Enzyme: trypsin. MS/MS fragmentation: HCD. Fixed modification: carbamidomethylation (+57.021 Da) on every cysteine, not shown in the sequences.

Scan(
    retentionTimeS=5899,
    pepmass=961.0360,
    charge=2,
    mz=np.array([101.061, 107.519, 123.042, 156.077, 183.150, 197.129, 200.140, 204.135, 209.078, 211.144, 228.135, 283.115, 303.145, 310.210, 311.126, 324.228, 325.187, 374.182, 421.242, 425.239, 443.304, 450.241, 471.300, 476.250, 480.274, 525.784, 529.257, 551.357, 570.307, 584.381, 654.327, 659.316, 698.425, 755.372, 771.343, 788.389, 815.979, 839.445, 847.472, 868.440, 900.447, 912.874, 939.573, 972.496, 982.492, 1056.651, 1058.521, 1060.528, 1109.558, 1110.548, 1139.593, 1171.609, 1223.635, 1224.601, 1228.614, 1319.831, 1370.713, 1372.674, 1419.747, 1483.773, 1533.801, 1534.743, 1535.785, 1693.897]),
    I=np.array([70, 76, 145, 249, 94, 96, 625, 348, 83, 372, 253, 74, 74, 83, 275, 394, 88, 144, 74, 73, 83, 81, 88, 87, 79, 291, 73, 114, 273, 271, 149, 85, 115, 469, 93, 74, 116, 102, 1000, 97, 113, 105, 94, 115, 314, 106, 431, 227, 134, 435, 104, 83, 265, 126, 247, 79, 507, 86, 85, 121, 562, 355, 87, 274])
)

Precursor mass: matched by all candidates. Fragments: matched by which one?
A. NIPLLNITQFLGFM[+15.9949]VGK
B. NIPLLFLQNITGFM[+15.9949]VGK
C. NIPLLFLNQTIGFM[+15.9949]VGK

The answer is NIPLLFLQNITGFM[+15.9949]VGK, option B. Counting the matched b and y ions gives 9 for A, 15 for B and 12 for C.

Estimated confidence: very strong
Annotation:
- IP-CO internal, 183.150
- a2, 200.140
- y2, 204.135
- IP internal, 211.144
- b2, 228.135
- IPL internal, 324.228
- b3, 325.187
- b4-NH3, 421.242
- y4, 450.241
- PLLF internal, 471.300
- b5, 551.357
- PLLFL internal, 584.381
- y6, 654.327
- b6, 698.425
- y7, 755.372
- y15 2+, 847.472
- b8, 939.573
- y9, 982.492
- y10, 1110.548
- y11, 1223.635
- y12, 1370.713
- y13, 1483.773